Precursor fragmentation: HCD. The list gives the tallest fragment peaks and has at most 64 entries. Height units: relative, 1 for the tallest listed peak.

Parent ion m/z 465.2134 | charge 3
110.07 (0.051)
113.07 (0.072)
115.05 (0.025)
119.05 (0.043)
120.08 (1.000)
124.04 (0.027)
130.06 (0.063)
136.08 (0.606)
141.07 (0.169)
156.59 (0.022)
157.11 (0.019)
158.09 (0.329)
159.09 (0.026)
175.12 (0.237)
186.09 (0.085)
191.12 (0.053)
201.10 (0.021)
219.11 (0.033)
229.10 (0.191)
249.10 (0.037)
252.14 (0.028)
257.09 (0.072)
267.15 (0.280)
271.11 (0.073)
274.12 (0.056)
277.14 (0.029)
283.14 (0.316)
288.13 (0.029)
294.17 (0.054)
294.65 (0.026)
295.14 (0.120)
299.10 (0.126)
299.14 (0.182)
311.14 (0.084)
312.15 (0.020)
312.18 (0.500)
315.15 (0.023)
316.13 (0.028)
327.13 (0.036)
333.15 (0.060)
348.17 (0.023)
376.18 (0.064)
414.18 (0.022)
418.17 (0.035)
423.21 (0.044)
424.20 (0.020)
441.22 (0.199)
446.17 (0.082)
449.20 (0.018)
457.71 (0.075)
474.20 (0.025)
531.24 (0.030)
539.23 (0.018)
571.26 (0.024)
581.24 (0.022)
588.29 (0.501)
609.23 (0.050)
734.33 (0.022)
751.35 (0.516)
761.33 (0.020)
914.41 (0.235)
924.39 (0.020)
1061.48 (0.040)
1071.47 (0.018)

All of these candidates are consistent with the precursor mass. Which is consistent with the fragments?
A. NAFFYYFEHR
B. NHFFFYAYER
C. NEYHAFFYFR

It is A, NAFFYYFEHR. For the b and y ions, the match counts are 14 for A, 1 for B and 1 for C.

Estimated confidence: high, 99%
Labelled peaks: {"y1": 175.12, "y2": 312.18, "y2^2": 156.59, "y3": 441.22, "y4": 588.29, "y4^2": 294.65, "y5": 751.35, "y5^2": 376.18, "y6": 914.41, "y6^2": 457.71, "y7": 1061.48, "y7^2": 531.24, "b2": 186.09, "b3": 333.15, "y1-H2O": 157.11, "y2-H2O": 294.17, "y3-H2O": 423.21, "y3-NH3": 424.20, "y4-NH3": 571.26, "y5-NH3": 734.33, "y6-NH3^2": 449.20, "b3-H2O": 315.15, "b3-NH3": 316.13, "a2": 158.09, "AF-CO internal": 191.12, "AF internal": 219.11, "FF-CO internal": 267.15, "FY-CO internal": 283.14, "FF internal": 295.14, "YY-CO internal": 299.14, "FY internal": 311.14, "YY internal": 327.13, "FEH internal": 414.18, "FYY internal": 474.20, "imm H": 110.07, "imm F": 120.08, "imm Y": 136.08, "a2 iso1": 159.09}